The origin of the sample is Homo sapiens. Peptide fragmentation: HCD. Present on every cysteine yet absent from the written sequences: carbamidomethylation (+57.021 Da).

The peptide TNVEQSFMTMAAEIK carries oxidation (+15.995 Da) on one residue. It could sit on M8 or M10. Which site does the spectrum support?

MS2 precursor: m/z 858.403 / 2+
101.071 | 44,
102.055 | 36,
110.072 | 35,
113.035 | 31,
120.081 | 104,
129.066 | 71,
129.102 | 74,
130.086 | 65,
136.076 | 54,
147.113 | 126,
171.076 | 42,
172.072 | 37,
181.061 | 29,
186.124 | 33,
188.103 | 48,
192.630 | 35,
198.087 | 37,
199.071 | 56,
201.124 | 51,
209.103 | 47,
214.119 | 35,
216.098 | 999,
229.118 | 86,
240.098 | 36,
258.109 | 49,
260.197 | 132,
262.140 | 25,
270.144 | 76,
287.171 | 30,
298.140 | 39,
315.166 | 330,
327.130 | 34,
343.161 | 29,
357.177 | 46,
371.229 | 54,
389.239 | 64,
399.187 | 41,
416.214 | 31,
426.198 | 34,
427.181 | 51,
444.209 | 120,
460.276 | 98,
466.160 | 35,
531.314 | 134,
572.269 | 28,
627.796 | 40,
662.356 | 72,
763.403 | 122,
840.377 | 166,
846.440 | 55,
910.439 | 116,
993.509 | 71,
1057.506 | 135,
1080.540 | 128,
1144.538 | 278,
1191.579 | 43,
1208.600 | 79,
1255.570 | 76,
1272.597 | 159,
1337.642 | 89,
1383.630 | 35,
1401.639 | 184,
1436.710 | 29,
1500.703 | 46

Assigned site M8: TNVEQSFM[+15.9949]TMAAEIK. Compatible with y6 at 662.356 and y7 at 763.403: M8. Not compatible: M10.

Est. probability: 0.99
Labelled peaks:
216.098	b2
315.166	b3
1144.538	y10
1401.639	y12
1272.597	y11
1057.506	y9
531.314	y5
260.197	y2
1080.540	y10-CH4SO
147.113	y1
763.403	y7
444.209	b4
910.439	y8
120.081	immonium F
460.276	y4
1337.642	y12-CH4SO
229.118	internal VE
1208.600	y11-CH4SO
1255.570	y11-NH3
129.102	y1-H2O
662.356	y6
993.509	y9-CH4SO
130.086	y1-NH3
389.239	y3
199.071	b2-NH3
846.440	y8-CH4SO
371.229	y3-H2O
427.181	b4-NH3
201.124	internal VE-CO
258.109	internal EQ
188.103	a2
357.177	internal VEQ
1500.703	y13
101.071	immonium Q
627.796	y11-H2O(2+)
298.140	b3-NH3
198.087	b2-H2O
240.098	internal EQ-H2O
102.055	immonium E
214.119	internal NV
1383.630	y12-H2O
426.198	b4-H2O
186.124	internal NV-CO
416.214	a4
287.171	a3
1436.710	y13-CH4SO
343.161	internal NVE
572.269	b5